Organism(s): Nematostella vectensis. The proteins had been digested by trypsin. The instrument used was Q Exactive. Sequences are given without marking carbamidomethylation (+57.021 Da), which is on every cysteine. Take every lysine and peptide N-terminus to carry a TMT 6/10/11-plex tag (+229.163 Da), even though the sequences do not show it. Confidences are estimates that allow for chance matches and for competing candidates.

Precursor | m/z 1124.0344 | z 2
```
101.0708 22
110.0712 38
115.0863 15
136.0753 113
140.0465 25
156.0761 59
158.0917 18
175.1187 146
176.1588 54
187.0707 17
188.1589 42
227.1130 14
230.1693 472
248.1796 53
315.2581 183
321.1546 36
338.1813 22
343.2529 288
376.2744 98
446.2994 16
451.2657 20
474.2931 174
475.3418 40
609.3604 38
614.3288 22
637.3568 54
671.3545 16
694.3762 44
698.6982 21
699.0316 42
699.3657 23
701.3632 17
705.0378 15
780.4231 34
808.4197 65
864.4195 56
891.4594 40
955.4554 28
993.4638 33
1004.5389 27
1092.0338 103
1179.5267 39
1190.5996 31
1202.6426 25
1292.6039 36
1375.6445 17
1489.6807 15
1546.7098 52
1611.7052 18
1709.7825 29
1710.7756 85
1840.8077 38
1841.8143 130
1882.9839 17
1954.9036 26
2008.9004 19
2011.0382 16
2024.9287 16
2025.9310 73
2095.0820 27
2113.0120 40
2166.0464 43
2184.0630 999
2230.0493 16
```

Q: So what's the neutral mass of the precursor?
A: With 1.00728 as the proton mass, (m/z − 1.00728) × 2 = 2246.054 Da.

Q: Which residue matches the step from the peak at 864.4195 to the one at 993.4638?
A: Measured gap 129.0443 versus residue mass 129.0426: a match to glutamate (E).

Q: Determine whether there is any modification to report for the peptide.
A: Yes, as follows: oxidation on M6.

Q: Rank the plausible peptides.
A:
* IMYGNM(+15.99)LGEEYSYLYR, probability 0.99

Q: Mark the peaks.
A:
mz,ion
230.17,intact tag
343.25,b1
315.26,a1
474.29,b2
175.12,y1
136.08,immonium Y
1092.03,prec-64^2
808.42,b5
864.42,y6
637.36,b3
1546.71,b11
694.38,b4
891.46,b6-64
1179.53,y9
1840.81,y15-64
609.36,a3
321.15,y2-17
1292.60,y10
780.42,a5
993.46,y7
1190.60,b9-64
1709.78,y14-64
955.46,b6
1004.54,b7-64
338.18,y2
614.33,y4
451.27,y3
158.09,y1-17
1375.64,y11-64
701.36,y5
446.30,a2

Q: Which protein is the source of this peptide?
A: Phosphate carrier protein, mitochondrial (NEMVEDRAFT_v1g194342, A7SWV8), residues 136 to 151.

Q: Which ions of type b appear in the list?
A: b1, b2, b3, b4, b5, b6 and b11.